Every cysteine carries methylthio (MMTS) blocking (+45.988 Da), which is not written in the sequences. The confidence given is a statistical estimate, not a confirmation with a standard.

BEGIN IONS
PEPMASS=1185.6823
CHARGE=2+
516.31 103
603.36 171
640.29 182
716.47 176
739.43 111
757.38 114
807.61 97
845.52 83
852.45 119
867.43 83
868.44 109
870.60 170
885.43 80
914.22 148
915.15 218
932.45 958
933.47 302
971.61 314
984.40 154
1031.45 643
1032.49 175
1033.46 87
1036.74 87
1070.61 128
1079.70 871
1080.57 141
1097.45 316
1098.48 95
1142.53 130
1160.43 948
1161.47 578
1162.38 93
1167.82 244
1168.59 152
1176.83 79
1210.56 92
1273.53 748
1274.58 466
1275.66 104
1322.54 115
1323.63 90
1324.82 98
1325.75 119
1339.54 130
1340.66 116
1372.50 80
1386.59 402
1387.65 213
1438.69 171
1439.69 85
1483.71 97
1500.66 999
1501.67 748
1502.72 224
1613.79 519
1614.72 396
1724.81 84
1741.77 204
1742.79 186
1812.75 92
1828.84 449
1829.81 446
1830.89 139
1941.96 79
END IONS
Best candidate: LVSEISQLNLLEVSELSGALKK
Posterior probability: 99%
Mods: none | Backbone bonds with an ion: 15 of 21 | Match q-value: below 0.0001 | Protein match: 39S ribosomal protein L12, mitochondrial (BEMITA_LOCUS8063, A0A9P0AET8) | Organism: Bemisia tabaci | Measured neutral mass: 2369.350 Da
What each peak is:
516.31 y(5)
603.36 y(6)
716.47 y(7)
757.38 b(7)
845.52 y(8)
852.45 b(8)-H2O
932.45 y(9)
933.47 y(9) isotope
971.61 y(18) 2+
984.40 b(9)
1031.45 y(10)
1032.49 y(10) isotope
1070.61 y(20)-H2O 2+
1079.70 y(20) 2+
1097.45 b(10)
1098.48 b(10) isotope
1142.53 y(11)-H2O
1160.43 y(11)
1161.47 y(11) isotope
1210.56 b(11)
1273.53 y(12)
1274.58 y(12) isotope
1322.54 b(12)-NH3
1323.63 b(12)-NH3 isotope
1339.54 b(12)
1340.66 b(12) isotope
1386.59 y(13)
1387.65 y(13) isotope
1438.69 b(13)
1439.69 b(13) isotope
1483.71 y(14)-NH3
1500.66 y(14)
1501.67 y(14) isotope
1613.79 y(15)
1614.72 y(15) isotope
1724.81 y(16)-NH3
1741.77 y(16)
1742.79 y(16) isotope
1828.84 y(17)
1829.81 y(17) isotope
1941.96 y(18)

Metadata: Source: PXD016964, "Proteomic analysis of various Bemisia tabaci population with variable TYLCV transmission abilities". Sample species: Bemisia tabaci. Recorded for this sample: material: whole adult insects; medium: cotton seedlings. Protein cleavage by trypsin. Measurements were performed with LTQ Orbitrap Velos as the instrument. Fragments were measured at unit resolution, so match them within 0.5 m/z.